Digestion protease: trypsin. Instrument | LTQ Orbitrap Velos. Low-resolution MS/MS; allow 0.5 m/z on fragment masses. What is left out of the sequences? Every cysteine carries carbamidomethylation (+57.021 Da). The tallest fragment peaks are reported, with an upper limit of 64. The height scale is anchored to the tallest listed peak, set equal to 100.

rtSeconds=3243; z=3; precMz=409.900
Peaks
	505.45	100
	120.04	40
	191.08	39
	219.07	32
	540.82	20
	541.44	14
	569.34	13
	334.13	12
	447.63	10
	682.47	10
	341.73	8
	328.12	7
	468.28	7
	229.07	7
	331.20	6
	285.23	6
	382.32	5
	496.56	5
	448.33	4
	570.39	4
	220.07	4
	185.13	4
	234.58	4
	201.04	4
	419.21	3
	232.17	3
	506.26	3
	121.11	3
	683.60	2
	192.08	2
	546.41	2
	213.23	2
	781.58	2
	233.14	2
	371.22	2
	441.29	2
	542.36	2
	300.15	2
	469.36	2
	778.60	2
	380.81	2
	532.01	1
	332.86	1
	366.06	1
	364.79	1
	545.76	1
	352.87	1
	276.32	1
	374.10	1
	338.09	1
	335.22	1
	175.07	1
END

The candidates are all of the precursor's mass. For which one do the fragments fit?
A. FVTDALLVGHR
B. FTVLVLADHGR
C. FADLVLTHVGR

Option C. Matched b and y ions stand at 5 for A, 4 for B and 16 for C.

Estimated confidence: confident
Ion assignments:
m/z 232.17: y2
m/z 331.20: y3
m/z 468.28: y4
m/z 569.34: y5
m/z 285.23: y5^2+
m/z 682.47: y6
m/z 341.73: y6^2+
m/z 447.63: y8^2+
m/z 505.45: y9^2+
m/z 540.82: y10^2+
m/z 219.07: b2
m/z 334.13: b3
m/z 546.41: b5
m/z 382.32: y7-H2O^2+
m/z 201.04: b2-H2O
m/z 191.08: a2
m/z 419.21: a4
m/z 120.04: Imm-F
m/z 469.36: y4 13C
m/z 570.39: y5 13C
m/z 683.60: y6 13C